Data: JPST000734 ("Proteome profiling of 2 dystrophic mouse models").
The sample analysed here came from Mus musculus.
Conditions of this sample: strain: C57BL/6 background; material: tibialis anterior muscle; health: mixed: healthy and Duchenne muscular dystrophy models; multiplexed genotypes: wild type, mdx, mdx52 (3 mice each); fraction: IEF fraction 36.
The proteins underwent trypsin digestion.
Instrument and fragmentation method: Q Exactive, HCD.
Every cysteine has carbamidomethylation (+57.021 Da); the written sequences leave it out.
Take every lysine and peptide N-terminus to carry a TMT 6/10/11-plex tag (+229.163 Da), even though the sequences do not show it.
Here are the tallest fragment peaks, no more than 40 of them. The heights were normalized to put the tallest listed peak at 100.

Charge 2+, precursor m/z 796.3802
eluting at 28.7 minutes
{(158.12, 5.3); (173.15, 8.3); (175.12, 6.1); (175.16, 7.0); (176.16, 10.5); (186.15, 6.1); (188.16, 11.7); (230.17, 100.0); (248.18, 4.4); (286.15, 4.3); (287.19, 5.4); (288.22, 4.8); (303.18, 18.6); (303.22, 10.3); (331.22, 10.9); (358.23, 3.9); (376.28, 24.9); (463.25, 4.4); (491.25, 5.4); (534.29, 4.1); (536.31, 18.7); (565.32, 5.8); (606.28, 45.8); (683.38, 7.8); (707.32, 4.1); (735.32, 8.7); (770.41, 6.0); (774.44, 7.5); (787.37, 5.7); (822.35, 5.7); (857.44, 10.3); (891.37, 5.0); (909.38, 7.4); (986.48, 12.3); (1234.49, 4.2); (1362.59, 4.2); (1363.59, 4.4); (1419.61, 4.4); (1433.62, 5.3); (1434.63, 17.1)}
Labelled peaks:
376.28	y1+ +K
536.31	y2+ +C
683.38	y3+ +F
770.41	y4+ +S
857.44	y5+ +S
986.48	y6+ +E
331.22	b1+ +T
491.25	b2+ +C
606.28	b3+ +D
735.32	b4+ +E
822.35	b5+ +S
909.38	b6+ +S
891.37	b6-H2O+
303.22	a1+
463.25	a2+
707.32	a4+
787.37	precursor-H2O++
230.17	tag ion
Match: TCDESSFCK
Estimated confidence: 0.99
Also possible: none in contention
PTMs: only the fixed ones; Monoisotopic mass: 1590.7424 Da; Share of listed intensity explained: 66%; Bonds covered: 8 of 8; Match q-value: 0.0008; From protein: Neutral alpha-glucosidase AB (Ganab, Q8BHN3); Species: Mus musculus; Observed mass: 1590.746 Da; Residues the ladder does not order: none